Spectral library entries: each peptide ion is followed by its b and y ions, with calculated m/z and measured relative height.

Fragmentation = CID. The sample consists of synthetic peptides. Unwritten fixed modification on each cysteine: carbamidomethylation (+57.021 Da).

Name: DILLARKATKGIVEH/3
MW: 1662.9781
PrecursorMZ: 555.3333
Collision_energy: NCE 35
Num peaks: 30
156.077 3 y1
229.118 22 b2
249.140 7 y4^2
285.119 6 y2
341.716 3 b6^2
342.202 17 b3
384.188 9 y3
392.222 4 y7^2
427.740 14 y8^2
455.286 4 b4
491.788 2 y9^2
491.806 6 b9^2
497.272 8 y4
526.324 6 b5
569.838 3 y10^2
584.364 9 b11^2
605.357 24 y11^2
640.906 17 b12^2
661.899 46 y12^2
682.425 17 b6
690.440 23 b13^2
718.441 84 y13^2
754.962 100 b14^2
783.436 10 y7
810.520 10 b7
854.473 4 y8
881.557 7 b8
982.568 6 y9
1167.721 3 b11
1280.805 3 b12

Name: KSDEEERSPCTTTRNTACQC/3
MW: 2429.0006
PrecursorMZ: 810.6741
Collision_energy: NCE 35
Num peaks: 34
307.107 2 y2
331.161 3 b3
437.699 1 b7^2
467.138 6 y3
481.215 1 b8^2
589.246 2 b5
609.756 3 b10^2
639.223 1 y5
660.280 3 b11^2
710.804 2 b12^2
718.289 3 b6
735.300 4 y12^2
753.265 4 y6
761.328 3 b13^2
778.816 4 y13^2
839.378 4 b14^2
856.867 11 y14^2
874.390 1 b7
896.400 7 b15^2
909.367 3 y7
921.388 20 y15^2
946.924 7 b16^2
961.422 7 b8
982.442 35 b17^2
985.909 12 y16^2
1010.414 6 y8
1050.431 30 y17^2
1062.458 18 b18^2
1107.944 29 y18^2
1111.462 4 y9
1126.487 56 b19^2
1151.460 100 y19^2
1212.510 2 y10
1469.593 1 y12

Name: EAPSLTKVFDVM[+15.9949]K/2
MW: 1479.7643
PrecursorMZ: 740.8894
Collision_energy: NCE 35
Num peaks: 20
294.148 4 y2
393.217 19 y3
498.256 1 b5
508.244 6 y4
599.304 3 b6
640.850 100 y11^2
655.312 10 y5
667.837 1 b12^2
676.368 19 y12^2
754.380 9 y6
826.467 4 b8
882.475 7 y7
973.535 6 b9
983.523 15 y8
1088.562 22 b10
1096.607 3 y9
1183.639 3 y10
1187.631 4 b11
1280.692 4 y11
1334.666 3 b12

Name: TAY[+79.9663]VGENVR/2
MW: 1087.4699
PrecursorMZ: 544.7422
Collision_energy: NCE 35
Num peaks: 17
173.092 10 b2
175.119 4 y1
274.187 5 y2
388.230 12 y3
416.122 60 b3
458.700 6 y7^2
494.218 18 y8^2
515.190 45 b4
517.273 10 y4
572.212 5 b5
574.294 88 y5
673.363 81 y6
701.254 4 b6
815.297 2 b7
914.366 8 b8
916.392 100 y7
987.430 2 y8

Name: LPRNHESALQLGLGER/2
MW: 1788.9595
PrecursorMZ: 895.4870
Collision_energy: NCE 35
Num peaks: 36
361.183 3 y3
367.245 8 b3
453.233 4 b8^2
474.267 4 y4
481.288 7 b4
509.775 3 b9^2
531.289 11 y5
573.804 7 b10^2
618.347 13 b5
630.346 3 b11^2
644.373 11 y6
655.347 1 y12^2
658.857 13 b12^2
712.368 6 y13^2
715.399 7 b13^2
743.910 7 b14^2
747.390 34 b6
772.431 11 y7
790.419 100 y14^2
808.431 8 b15^2
834.422 6 b7
838.945 17 y15^2
885.515 7 y8
905.459 4 b8
956.552 10 y9
1018.543 11 b9
1043.584 63 y10
1146.601 13 b10
1172.627 17 y11
1259.686 11 b11
1309.686 20 y12
1316.707 6 b12
1423.729 30 y13
1429.791 4 b13
1486.812 3 b14
1615.855 25 b15

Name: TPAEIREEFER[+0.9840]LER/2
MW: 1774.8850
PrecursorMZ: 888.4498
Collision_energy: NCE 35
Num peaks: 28
270.145 2 b3
304.162 11 y2
399.187 7 b4
417.246 31 y3
512.271 3 b5
574.331 33 y4
601.788 3 b10^2
632.818 2 y9^2
668.373 100 b6
689.360 70 y10^2
703.373 4 y5
736.873 3 b12^2
753.881 10 y11^2
789.400 32 y12^2
797.415 18 b7
801.394 3 b13^2
837.926 11 y13^2
850.442 49 y6
926.458 42 b8
979.484 7 y7
1073.526 10 b9
1108.527 7 y8
1202.569 89 b10
1264.628 1 y9
1359.654 6 b11
1377.712 2 y10
1472.738 6 b12
1601.781 27 b13